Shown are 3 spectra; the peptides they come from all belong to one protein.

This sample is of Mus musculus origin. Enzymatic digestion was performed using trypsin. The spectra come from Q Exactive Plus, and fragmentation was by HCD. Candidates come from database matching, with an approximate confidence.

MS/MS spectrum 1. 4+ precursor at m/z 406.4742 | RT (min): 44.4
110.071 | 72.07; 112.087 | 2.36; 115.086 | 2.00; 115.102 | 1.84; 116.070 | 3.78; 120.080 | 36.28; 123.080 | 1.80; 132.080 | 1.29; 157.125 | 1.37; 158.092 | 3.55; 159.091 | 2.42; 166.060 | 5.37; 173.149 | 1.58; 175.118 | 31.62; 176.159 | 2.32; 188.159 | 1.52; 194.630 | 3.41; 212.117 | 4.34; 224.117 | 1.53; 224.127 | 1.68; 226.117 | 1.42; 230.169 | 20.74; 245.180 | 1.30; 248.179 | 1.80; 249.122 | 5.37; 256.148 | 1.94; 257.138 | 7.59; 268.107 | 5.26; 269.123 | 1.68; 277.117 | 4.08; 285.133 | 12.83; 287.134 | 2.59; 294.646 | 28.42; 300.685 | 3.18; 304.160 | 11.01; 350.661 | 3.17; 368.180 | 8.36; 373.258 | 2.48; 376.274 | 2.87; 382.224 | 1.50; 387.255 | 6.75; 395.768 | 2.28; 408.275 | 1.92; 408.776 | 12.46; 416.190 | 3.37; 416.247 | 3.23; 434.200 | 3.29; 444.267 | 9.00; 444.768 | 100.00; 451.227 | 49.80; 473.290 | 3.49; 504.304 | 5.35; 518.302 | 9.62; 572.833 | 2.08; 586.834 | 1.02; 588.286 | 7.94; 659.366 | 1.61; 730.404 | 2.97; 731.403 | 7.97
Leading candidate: [+229.1629]-WK[+229.1629]DFHFER 0.99
Peak labels: y1 175.118; y2 304.160; y3 451.227; y3^2+ 226.117; y4 588.286; y4^2+ 294.646; y5^2+ 368.180; b1 416.247; b2^2+ 387.255; b3^2+ 444.768; b4^2+ 518.302; b5^2+ 586.834; y1-NH3 158.092; y2-NH3 287.134; y3-NH3 434.200; internal FE-CO 249.122; internal FH-CO 257.138; internal FE 277.117; internal FH 285.133; internal K[+229.1629]D 473.290; immonium H 110.071; immonium R-NH3 112.087; immonium F 120.080; immonium W 159.091; tag ion 230.169

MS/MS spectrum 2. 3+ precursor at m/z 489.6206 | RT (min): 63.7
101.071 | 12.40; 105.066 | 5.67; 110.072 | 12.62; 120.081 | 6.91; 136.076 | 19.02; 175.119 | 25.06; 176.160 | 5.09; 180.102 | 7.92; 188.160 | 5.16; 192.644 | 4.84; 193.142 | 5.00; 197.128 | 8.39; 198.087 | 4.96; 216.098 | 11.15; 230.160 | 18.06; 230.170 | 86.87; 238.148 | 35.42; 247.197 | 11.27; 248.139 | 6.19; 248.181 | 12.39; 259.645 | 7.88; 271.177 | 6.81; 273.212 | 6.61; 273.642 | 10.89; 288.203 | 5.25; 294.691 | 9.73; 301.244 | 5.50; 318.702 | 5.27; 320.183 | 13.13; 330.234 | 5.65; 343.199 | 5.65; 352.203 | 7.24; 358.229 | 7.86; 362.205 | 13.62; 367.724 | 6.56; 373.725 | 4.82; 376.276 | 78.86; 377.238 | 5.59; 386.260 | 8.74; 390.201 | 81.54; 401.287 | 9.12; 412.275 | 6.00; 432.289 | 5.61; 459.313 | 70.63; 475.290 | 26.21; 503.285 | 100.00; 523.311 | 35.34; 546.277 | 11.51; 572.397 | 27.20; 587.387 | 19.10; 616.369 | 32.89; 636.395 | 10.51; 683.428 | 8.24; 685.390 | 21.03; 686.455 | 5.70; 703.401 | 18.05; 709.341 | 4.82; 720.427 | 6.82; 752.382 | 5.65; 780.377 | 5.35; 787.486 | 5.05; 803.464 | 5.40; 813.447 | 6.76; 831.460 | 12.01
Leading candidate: [+229.1629]-C[+57.0215]IISQLM[+15.9949]K[+229.1629] 0.99
Peak labels: y1 376.276; y2 523.311; y3 636.395; y3^2+ 318.702; b1 390.201; b2 503.285; b3 616.369; b4 703.401; b5 831.460; y2-CH4SO 459.313; y3-CH4SO 572.397; y5-CH4SO 787.486; b4-H2O 685.390; b5-H2O 813.447; a1 362.205; a2 475.290; a5 803.464; internal SQ-H2O 198.087; internal SQ 216.098; immonium Q 101.071; tag ion 230.170

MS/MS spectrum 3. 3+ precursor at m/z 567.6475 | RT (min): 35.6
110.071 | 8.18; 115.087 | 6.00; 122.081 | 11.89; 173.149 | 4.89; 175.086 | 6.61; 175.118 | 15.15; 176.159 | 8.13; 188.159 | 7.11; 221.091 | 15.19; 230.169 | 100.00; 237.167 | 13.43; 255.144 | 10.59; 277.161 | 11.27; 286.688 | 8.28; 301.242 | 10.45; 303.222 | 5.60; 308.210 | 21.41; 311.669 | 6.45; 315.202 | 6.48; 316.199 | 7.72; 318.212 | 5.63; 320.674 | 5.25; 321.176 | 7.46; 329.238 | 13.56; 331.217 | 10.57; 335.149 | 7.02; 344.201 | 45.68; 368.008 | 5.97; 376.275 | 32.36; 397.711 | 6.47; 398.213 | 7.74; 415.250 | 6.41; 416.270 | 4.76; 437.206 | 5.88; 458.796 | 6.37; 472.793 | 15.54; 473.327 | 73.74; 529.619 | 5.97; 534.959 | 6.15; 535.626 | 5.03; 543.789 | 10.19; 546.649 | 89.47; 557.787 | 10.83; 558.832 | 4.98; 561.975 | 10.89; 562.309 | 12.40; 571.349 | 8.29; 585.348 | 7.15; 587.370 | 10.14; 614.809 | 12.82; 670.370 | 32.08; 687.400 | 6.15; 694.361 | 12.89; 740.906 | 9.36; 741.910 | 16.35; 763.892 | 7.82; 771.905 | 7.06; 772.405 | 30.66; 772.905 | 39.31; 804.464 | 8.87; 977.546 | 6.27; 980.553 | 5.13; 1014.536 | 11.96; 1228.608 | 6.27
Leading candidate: [+229.1629]-VSRDPSNENPK[+229.1629] 0.99
Peak labels: y1 376.275; y2 473.327; y2^2+ 237.167; y3 587.370; y7 1014.536; b1 329.238; b2 416.270; b3^2+ 286.688; b4 687.400; b4^2+ 344.201; b8^2+ 557.787; b9 1228.608; b9^2+ 614.809; b4-NH3 670.370; a1 301.242; p-NH3^3+ 561.975; tag ion 230.169; p-NH3^3+ 13C 562.309

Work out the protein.
Antiviral innate immune response receptor RIG-I (Rigi, Q6Q899).

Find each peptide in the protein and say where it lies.
CIISQLMK (474-481), VSRDPSNENPK (601-611), WKDFHFER (909-916).

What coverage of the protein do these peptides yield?
Coverage: 27 of 926 residues, 3%.